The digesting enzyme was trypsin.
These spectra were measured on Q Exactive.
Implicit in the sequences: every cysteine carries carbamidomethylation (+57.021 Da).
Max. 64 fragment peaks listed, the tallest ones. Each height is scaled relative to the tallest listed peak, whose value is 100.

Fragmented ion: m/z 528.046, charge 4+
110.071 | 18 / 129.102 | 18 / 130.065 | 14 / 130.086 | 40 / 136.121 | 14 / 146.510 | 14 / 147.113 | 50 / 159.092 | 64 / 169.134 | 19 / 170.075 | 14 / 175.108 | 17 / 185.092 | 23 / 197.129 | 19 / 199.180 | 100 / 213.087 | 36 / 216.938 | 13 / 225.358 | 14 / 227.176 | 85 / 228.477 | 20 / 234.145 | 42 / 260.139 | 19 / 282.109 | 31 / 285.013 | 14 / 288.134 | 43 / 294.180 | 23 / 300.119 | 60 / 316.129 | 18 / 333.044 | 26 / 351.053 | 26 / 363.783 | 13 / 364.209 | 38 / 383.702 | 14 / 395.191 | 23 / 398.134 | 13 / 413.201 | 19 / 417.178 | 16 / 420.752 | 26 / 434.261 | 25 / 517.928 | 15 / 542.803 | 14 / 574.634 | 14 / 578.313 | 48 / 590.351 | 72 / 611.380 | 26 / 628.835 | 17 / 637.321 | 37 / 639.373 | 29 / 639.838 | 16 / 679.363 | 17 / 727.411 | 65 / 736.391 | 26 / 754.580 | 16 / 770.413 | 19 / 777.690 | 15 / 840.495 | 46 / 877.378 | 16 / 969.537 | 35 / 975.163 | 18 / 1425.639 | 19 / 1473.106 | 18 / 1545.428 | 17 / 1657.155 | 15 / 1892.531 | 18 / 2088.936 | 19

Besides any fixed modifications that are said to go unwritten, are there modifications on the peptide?
Modifications to report: none.

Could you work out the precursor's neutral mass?
Neutral mass = 4 × (m/z − 1.00728) = 2108.155 Da.

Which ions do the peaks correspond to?
- y1, 147.113
- y2, 234.145
- y4, 434.261
- y6, 590.351
- y7, 727.411
- y7++, 364.209
- y8, 840.495
- y8++, 420.752
- y9, 969.537
- y10++, 578.313
- y11++, 628.835
- y12++, 679.363
- b2, 227.176
- b6, 639.373
- y1-H2O, 129.102
- y1-NH3, 130.086
- y14-H2O++, 770.413
- a2, 199.180
- a6, 611.380
- int(PD-CO), 185.092
- int(PD), 213.087
- int(TW-CO), 260.139
- int(PDS-H2O), 282.109
- int(TW), 288.134
- int(PDS), 300.119
- int(WE), 316.129
- int(LPDS), 413.201
- int(TWE), 417.178
- imm H, 110.071
- imm W, 159.092

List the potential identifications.
  LLLPDSLTTWEIHGVSLSK (confidence 0.99)

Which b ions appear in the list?
b2 and b6.

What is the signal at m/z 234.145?
m/z 234.145 is identified as y2, representing the last 2 residues (SK), charge 1+.